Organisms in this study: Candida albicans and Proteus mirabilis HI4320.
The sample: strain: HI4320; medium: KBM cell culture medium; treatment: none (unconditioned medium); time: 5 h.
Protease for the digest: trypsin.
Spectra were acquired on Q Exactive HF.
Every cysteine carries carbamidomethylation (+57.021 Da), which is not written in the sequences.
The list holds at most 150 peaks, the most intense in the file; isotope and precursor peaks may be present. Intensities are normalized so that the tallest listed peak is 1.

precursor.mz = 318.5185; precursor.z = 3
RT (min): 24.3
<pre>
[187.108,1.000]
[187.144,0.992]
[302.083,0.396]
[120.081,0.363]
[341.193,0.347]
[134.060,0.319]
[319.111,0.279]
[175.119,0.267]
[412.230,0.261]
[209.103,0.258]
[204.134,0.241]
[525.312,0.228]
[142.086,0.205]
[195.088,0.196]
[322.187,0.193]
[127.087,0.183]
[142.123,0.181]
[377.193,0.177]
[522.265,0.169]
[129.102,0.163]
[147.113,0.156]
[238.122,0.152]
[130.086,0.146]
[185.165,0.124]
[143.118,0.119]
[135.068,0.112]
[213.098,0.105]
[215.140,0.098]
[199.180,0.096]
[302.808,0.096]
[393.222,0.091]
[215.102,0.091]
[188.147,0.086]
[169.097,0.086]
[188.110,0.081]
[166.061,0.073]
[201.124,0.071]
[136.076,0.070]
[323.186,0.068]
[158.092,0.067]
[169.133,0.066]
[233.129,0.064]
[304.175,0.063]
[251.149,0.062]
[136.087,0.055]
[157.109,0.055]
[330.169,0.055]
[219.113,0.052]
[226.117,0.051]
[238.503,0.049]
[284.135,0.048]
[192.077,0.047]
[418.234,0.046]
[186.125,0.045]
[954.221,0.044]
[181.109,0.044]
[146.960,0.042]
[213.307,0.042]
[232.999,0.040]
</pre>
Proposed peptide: TIDVLAHGK (0.99)
Calculated monoisotopic mass: 952.5342 Da; Error: -0.5 ppm; Taxon: Proteus mirabilis; Precursor neutral mass: 952.534 Da
What each peak is: {"187.108": "y2-17", "187.144": "a2", "341.193": "y3", "412.230": "y4", "204.134": "y2", "525.312": "y5", "322.187": "int. LAH", "129.102": "y1-18", "147.113": "y1", "130.086": "y1-17", "215.140": "b2", "188.147": "a2 M+1", "188.110": "y2-17 M+1", "330.169": "b3", "418.234": "y8-17^2+", "186.125": "y2-18"}